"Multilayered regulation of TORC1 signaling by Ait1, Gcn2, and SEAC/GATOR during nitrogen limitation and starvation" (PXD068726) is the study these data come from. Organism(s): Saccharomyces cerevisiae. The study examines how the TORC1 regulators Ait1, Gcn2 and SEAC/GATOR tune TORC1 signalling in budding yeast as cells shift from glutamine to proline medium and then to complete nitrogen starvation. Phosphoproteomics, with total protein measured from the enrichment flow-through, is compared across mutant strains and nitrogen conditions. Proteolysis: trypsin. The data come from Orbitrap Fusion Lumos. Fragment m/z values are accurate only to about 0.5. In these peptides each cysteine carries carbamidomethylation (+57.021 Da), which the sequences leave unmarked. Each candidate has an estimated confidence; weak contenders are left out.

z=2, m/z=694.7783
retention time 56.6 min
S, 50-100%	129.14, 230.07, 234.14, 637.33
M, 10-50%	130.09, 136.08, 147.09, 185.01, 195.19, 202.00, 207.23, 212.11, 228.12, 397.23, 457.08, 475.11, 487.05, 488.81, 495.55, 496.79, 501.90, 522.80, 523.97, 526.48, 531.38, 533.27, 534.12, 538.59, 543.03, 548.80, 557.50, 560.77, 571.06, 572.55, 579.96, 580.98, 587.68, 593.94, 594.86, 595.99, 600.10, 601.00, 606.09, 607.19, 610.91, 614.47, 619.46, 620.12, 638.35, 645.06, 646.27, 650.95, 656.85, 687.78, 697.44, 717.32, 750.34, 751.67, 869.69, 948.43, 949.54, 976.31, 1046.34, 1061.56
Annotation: 147.09: y1 +K | 234.14: y2 +S | 397.23: y3 +Y | 534.12: y4 +H | 750.34: y6 +SE | 1046.34: y8 +S(+79.97)E | 637.33: y10++ +NL | 230.07: b2 +DN | 496.79: b8++ | 129.14: y1-H2O | 948.43: y8-H3PO4 | 1061.56: y9-H3PO4 | 531.38: y9-H3PO4++ | 212.11: b2-H2O | 202.00: a2 | 646.27: p-H3PO4++ | 136.08: Y immonium | 949.54: y8-H3PO4 isotope
Proposed peptides: {"DNLS(+79.97)ESEHYSK": 0.95}
Modifications: phosphorylation on S4; Formula: C54H82N15O26P; Calculated monoisotopic mass: 1387.5293 Da; Share of listed intensity explained: 39%; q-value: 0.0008; Measured neutral mass: 1387.542 Da; Residues whose order the peaks leave open: S4-E5, S6-E7